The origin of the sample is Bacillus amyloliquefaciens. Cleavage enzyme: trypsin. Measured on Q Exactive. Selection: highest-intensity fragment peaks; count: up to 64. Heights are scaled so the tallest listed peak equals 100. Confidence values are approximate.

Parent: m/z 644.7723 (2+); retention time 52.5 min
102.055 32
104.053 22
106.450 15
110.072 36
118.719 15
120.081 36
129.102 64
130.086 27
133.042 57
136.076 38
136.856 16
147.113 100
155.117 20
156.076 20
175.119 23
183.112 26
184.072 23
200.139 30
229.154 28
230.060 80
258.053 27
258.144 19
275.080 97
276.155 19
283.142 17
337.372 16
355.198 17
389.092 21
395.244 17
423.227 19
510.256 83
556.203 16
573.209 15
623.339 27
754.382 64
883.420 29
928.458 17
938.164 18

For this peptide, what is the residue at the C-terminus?
K = lysine.

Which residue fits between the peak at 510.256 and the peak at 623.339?
The peaks are 113.083 apart, matching leucine or isoleucine (L/I) with residue mass 113.084.

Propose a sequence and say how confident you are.
C[Carbamidomethyl]NMEMISFEK (confidence 99%)

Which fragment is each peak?
- 102.055: immonium E
- 104.053: immonium M
- 120.081: immonium F
- 129.102: y1-H2O
- 130.086: y1-NH3
- 133.042: a1
- 147.113: y1
- 258.053: b2-NH3
- 258.144: y2-H2O
- 275.080: b2
- 276.155: y2
- 389.092: b3-NH3
- 423.227: y3
- 510.256: y4
- 623.339: y5
- 754.382: y6
- 883.420: y7

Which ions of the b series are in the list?
b2.

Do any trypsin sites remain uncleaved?
No missed cleavages.

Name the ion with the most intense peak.
Peak at m/z 147.113, assigned y1: the last residue (K), charge 1+.